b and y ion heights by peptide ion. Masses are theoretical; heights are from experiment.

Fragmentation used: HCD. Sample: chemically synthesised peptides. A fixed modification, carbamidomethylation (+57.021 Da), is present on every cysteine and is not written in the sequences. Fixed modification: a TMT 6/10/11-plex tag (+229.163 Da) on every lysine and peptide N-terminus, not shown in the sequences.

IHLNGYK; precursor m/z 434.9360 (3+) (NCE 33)
240.660(330) <b2^2+>
270.173(30) <y2^2+>
297.202(60) <b3^2+>
343.254(380) <b1>
354.224(150) <b4^2+>
376.276(509) <y1>
382.734(140) <b5^2+>
480.313(999) <b2>
539.339(150) <y2>
593.397(70) <b3>
596.361(390) <y3>
710.403(290) <y4>
764.462(30) <b5>

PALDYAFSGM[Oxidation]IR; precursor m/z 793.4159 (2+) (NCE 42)
175.119(849) <y1>
288.203(240) <y2>
327.223(80) <b1>
398.260(619) <b2>
511.344(280) <b3>
626.371(999) <b4>
789.434(390) <b5>
860.472(509) <b6>
1007.540(100) <b7>
1094.572(60) <b8>
1151.593(80) <b9>

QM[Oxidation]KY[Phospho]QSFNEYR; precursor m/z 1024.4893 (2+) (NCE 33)
175.119(470) <y1>
338.182(999) <y2>
358.229(400) <b1>
467.225(140) <y3>
505.264(50) <b2>
581.268(160) <y4>
728.336(110) <y5>
772.361(70) <y9^2+>
791.380(10) <b8^2+>
815.368(130) <y6>
845.879(50) <y10^2+>
855.902(80) <b9^2+>
862.522(20) <b3>
937.433(120) <b10^2+>
1105.552(20) <b4>
1186.456(50) <y8>
1233.610(20) <b5>
1543.714(20) <y9>
1710.796(20) <b9>

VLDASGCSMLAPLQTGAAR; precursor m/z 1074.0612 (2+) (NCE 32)
175.119(300) <y1>
246.156(30) <y2>
329.239(539) <b1>
374.215(90) <y4>
442.323(220) <b2>
475.262(80) <y5>
557.350(999) <b3>
603.321(70) <y6>
628.387(190) <b4>
715.419(170) <b5>
716.405(40) <y7>
772.440(70) <b6>
813.458(430) <y8>
884.495(240) <y9>
932.471(100) <b7>
997.579(150) <y10>
1019.503(180) <b8>
1128.619(90) <y11>
1150.543(260) <b9>
1215.651(130) <y12>
1263.627(290) <b10>
1334.665(280) <b11>
1375.682(80) <y13>
1432.703(170) <y14>
1519.736(220) <y15>
1590.773(679) <y16>
1705.800(190) <y17>
1818.884(250) <y18>
1973.003(40) <b18>